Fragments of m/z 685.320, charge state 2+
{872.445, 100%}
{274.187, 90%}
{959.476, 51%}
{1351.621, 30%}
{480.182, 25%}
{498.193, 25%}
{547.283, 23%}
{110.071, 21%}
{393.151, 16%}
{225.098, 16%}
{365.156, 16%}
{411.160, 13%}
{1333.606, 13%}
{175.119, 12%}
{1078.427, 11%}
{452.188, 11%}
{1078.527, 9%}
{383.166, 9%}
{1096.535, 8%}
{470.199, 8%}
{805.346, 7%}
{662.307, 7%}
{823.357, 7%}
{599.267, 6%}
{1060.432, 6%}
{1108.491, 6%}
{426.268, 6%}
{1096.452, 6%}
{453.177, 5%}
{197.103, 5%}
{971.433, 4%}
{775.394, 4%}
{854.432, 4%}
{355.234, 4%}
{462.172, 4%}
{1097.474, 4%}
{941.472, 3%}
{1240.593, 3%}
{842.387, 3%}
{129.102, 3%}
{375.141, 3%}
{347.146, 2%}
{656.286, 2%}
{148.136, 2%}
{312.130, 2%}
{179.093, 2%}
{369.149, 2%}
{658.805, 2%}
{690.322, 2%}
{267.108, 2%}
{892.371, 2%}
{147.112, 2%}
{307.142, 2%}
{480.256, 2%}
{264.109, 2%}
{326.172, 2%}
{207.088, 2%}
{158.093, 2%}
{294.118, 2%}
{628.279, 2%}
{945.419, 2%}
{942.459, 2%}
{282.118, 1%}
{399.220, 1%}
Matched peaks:
110.071 → H immonium
158.093 → y1-NH3
175.119 → y1
197.103 → internal-SH-CO
207.088 → internal-SH-H2O
225.098 → internal-SH
264.109 → internal-GSH-H2O
274.187 → y2
282.118 → internal-GSH
294.118 → internal-SHS-H2O
312.130 → internal-SHS
326.172 → internal-PLD
369.149 → internal-GSHS
383.166 → a4
393.151 → b4-H2O
411.160 → b4
470.199 → a5
480.182 → b5-H2O
498.193 → b5
547.283 → y5
599.267 → internal-PLDSAD
662.307 → y6
690.322 → b7-H2O
775.394 → y7
805.346 → b8-H2O
823.357 → b8
854.432 → y8-H2O
872.445 → y8
892.371 → b9-H2O
941.472 → y9-H2O
942.459 → y9-NH3
959.476 → y9
1078.527 → y10-H2O
1096.452 → b11
1096.535 → y10
1240.593 → y12
Possible sequences:
- EGSHSPLDSADVR, 99%
Chemical formula: C55H88N18O23; Theoretical neutral mass: 1368.6270 Da; Intensity explained: 77%; Observed mass: 1368.625 Da

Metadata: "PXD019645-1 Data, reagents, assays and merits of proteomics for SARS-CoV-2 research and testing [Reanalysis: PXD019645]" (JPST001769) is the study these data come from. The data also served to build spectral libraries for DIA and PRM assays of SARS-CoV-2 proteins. The peptides result from digestion with trypsin. The instrument in this experiment was Orbitrap Fusion Lumos.